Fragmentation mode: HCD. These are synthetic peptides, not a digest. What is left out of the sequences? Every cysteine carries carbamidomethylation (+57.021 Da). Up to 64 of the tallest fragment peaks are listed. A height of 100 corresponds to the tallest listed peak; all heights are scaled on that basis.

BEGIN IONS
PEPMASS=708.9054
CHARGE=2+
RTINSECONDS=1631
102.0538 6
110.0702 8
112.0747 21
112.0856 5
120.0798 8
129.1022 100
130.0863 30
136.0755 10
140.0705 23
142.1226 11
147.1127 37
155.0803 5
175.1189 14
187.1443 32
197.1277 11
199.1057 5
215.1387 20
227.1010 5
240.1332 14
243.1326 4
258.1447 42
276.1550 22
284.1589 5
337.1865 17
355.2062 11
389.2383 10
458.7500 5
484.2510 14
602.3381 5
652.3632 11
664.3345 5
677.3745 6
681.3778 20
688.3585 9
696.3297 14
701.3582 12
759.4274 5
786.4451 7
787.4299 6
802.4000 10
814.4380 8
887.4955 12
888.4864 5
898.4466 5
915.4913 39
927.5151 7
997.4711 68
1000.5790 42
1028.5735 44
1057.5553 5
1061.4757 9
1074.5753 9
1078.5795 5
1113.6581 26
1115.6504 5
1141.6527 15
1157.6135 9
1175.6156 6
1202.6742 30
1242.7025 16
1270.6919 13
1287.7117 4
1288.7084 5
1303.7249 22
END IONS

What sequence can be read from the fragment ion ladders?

In neutral form, the 2+ precursor at m/z 708.9054 has a mass of 1415.796 Da.

y ions in order from the C-terminus, measured from water plus a proton (19.018):
y1 147.1127: +128.0949 = K
y2 276.1550: +129.0423 = E
y3 389.2383: +113.0833 = L/I
y? 1115.6504: +726.4121 = a gap (residues unknown)
y? 1202.6742: +87.0238 = S
y? 1303.7249: +101.0507 = T
From the end of the y ladder to the whole peptide (MH+): 113.08 = L/I

Here is the b series, read from the N-terminus and starting from a proton (1.007):
b2 215.1387: +214.1314 = a gap that could be L/I + T
b? 688.3585: +473.2198 = a gap (residues unknown)
b? 787.4299: +99.0714 = V
b? 915.4913: +128.0614 = Q
b? 1028.5735: +113.0822 = L/I
b? 1141.6527: +113.0792 = L/I
b? 1270.6919: +129.0392 = E
Taking water and the last b ion from MH+ leaves 128.10 = K

From b 688.3585, y 1115.6504 and the neutral mass: 386.20 = a gap (residues unknown)

Putting the steps together: LTS(386.20 Da)VQLLEK. This is not a full sequence. L is written for L/I.

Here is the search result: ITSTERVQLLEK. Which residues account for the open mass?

TER weighs 386.191, for the gap of 386.20.
Whole peptide: calculated 1415.798 Da, measured 1415.796.

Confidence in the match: 99%
Marked peaks:
129.1022 → y1-18
1028.5735 → b9
1000.5790 → a9
258.1447 → y2-18
915.4913 → b8
147.1127 → y1
187.1443 → a2
1202.6742 → y10
130.0863 → y1-17
1113.6581 → a10
276.1550 → y2
1303.7249 → y11
215.1387 → b2
1242.7025 → a11
1141.6527 → b10
1270.6919 → b11
887.4955 → a8
652.3632 → y11^2
197.1277 → b2-18
389.2383 → y3
688.3585 → b6
787.4299 → b7
102.0538 → imm. E
284.1589 → b3-18
112.0856 → imm. R-17
1115.6504 → y9
243.1326 → internal LE